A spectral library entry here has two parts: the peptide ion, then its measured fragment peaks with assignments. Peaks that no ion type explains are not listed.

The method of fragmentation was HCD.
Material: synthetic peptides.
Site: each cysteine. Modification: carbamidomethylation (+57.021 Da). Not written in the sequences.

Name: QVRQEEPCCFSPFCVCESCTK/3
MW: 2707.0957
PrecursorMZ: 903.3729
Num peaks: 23
120.081 86 immonium F
129.102 78 y1-H2O
130.085 15 y1-NH3
133.043 82 immonium C(cam)
147.112 25 y1
200.139 19 a2
248.161 18 y2
384.235 16 b3
405.158 62 internal-PFC
408.188 19 y3
418.123 22 internal-PCC
425.215 21 b7-H2O^2
495.225 43 y4
641.335 46 b5
742.385 60 a6
753.350 50 b6-NH3
770.376 100 b6
784.291 57 y6
850.393 14 b7-NH3
867.432 16 b7
883.362 23 y7
1043.397 34 y8
1287.517 29 y10
Confidence: confident

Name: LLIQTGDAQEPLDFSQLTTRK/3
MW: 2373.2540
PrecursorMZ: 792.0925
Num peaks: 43
199.181 72 a2
200.103 6 internal-AQ
227.175 100 b2
230.113 6 internal-QT
242.150 32 internal-IQ
258.109 5 internal-QE
326.171 8 internal-PLD
340.259 13 b3
343.198 6 internal-IQT
355.233 7 internal-LIQ
404.262 5 y3
468.317 7 b4
490.776 4 y8^2
505.310 12 y4
569.365 4 b5
618.393 9 y5
653.361 38 y11^2
708.878 8 y12-H2O^2
717.884 13 y12^2
746.449 6 y6
773.403 9 y13-NH3^2
781.915 10 y13^2
782.416 11 y13^2 13C
786.424 4 prec-NH3^3
817.433 31 y14^2
833.487 13 y7
874.945 11 y15^2
894.946 5 y16-NH3^2
903.455 51 y16^2
944.965 9 y17-H2O^2
945.472 14 y17-NH3^2
953.981 96 y17^2
980.553 25 y8
1009.008 17 y18-H2O^2
1009.499 59 y18-NH3^2
1018.008 42 y18^2
1065.537 5 y19-H2O^2
1066.046 8 y19-NH3^2
1074.550 33 y19^2
1095.581 14 y9
1288.693 5 y11-NH3
1305.717 61 y11
1434.767 12 y12
Confidence: confident